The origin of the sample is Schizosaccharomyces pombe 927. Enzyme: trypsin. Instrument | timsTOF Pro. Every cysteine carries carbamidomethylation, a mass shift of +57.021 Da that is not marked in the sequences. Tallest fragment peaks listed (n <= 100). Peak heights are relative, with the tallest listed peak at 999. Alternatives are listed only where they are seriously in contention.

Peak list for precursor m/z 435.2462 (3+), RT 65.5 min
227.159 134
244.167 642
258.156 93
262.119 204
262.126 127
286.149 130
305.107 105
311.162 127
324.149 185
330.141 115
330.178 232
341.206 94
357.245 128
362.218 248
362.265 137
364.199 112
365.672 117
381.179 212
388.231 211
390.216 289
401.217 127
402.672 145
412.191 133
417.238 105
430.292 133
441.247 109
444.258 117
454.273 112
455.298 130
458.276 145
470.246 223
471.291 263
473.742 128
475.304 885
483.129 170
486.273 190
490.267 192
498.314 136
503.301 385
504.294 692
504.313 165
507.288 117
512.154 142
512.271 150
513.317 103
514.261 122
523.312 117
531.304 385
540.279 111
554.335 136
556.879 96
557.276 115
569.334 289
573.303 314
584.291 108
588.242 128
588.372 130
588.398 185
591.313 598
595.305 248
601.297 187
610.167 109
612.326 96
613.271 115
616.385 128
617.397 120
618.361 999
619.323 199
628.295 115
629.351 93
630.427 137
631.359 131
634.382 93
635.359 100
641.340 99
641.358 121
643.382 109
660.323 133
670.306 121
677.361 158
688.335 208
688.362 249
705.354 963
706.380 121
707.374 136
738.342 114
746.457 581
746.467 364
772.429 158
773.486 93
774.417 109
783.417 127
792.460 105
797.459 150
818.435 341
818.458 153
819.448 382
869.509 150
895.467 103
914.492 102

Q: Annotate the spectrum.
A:
244.167  y2
357.245  y3
471.291  y4
618.361  y5
746.457  y6
531.304  y9(2+)
454.273  y4-NH3

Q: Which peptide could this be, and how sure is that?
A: EISDIKFNIPK
Estimated probability: 99%